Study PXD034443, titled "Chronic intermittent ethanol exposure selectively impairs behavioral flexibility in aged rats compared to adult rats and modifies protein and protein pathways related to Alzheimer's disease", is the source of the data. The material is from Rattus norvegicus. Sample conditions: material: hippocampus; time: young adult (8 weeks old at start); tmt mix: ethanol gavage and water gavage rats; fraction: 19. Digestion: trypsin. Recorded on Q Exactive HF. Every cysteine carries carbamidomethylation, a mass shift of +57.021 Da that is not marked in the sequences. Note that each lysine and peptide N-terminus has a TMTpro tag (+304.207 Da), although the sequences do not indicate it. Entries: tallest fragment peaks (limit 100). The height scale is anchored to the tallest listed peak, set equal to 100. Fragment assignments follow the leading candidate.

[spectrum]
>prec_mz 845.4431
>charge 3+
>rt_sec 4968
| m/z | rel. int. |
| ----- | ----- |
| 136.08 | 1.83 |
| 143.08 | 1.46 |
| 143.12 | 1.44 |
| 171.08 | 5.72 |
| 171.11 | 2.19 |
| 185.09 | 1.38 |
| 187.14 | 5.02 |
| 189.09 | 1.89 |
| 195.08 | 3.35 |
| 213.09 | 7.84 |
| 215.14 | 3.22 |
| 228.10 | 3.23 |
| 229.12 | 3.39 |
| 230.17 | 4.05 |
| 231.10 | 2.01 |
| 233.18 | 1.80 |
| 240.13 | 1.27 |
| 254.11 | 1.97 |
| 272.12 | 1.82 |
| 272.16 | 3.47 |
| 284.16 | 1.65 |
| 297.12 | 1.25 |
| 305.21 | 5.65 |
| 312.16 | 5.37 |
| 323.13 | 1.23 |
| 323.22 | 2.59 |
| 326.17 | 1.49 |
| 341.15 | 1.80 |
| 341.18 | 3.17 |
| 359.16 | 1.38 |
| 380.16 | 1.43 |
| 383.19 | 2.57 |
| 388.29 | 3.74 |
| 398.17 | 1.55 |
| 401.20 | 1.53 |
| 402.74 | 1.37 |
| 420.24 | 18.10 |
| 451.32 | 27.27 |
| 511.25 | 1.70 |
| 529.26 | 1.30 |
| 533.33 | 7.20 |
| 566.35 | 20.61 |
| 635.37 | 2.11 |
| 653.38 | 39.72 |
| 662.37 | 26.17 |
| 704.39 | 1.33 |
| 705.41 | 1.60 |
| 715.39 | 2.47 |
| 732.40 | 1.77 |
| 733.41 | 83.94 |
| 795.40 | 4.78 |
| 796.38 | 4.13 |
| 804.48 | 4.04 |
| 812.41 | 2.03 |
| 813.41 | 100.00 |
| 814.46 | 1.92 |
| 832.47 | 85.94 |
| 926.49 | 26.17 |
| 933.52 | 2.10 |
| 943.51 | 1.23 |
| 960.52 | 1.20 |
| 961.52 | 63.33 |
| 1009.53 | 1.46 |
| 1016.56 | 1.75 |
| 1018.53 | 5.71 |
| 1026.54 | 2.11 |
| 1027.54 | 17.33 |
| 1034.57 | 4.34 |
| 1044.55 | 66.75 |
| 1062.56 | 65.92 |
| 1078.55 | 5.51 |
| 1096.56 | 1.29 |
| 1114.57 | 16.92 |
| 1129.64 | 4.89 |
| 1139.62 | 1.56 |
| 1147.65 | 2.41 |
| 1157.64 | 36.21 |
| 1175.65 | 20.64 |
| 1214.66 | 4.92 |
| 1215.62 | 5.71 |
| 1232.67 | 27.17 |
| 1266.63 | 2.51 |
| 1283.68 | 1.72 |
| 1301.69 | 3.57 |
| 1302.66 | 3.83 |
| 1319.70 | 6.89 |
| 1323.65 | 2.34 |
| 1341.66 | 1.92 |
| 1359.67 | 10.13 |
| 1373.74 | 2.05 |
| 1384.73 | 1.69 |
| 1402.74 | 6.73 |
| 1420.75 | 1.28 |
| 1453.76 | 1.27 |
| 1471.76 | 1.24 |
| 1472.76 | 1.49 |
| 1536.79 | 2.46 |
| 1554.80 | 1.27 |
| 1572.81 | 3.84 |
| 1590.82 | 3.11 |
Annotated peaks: 143.12 is AV-CO internal | 171.08 is ST-H2O internal | 171.11 is AV internal | 187.14 is TL-CO internal | 189.09 is ST internal | 213.09 is ET-H2O internal | 215.14 is TL internal | 229.12 is VE internal | 231.10 is ET internal | 272.16 is TLG internal | 305.21 is cleaved tag | 401.20 is AVET internal | 420.24 is b1 | 451.32 is y1 | 533.33 is b2 | 566.35 is y2 | 635.37 is y3-H2O | 653.38 is y3 | 662.37 is b3 | 705.41 is a4 | 715.39 is b4-H2O | 733.41 is b4 | 795.40 is y4-H2O | 796.38 is y4-NH3 | 804.48 is a5 | 813.41 is y4 | 814.46 is b5-H2O | 832.47 is b5 | 926.49 is y5 | 933.52 is a6 | 943.51 is b6-H2O | 961.52 is b6 | 1009.53 is y6-H2O | 1027.54 is y6 | 1034.57 is a7 | 1044.55 is b7-H2O | 1062.56 is b7 | 1096.56 is y7-H2O | 1114.57 is y7 | 1147.65 is a8 | 1157.64 is b8-H2O | 1175.65 is b8 | 1214.66 is b9-H2O | 1215.62 is y8 | 1232.67 is b9 | 1301.69 is b10-H2O | 1302.66 is y9 | 1319.70 is b10 | 1341.66 is y10-H2O | 1359.67 is y10 | 1402.74 is b11-H2O | 1420.75 is b11 | 1472.76 is y11 | 1590.82 is b13-H2O
First choice: N[Deamidated]LEAVETLGSTSTICSDK (prob. 0.99)
Modified residues: deamidation on N1 | Chemical formula: C94[13C]14H182N22[15N]4O40S | Calculated mass: 2533.3078 Da | Precursor mass error: -0.1 ppm | Matched intensity: 89% | Cleavages seen: 17 of 17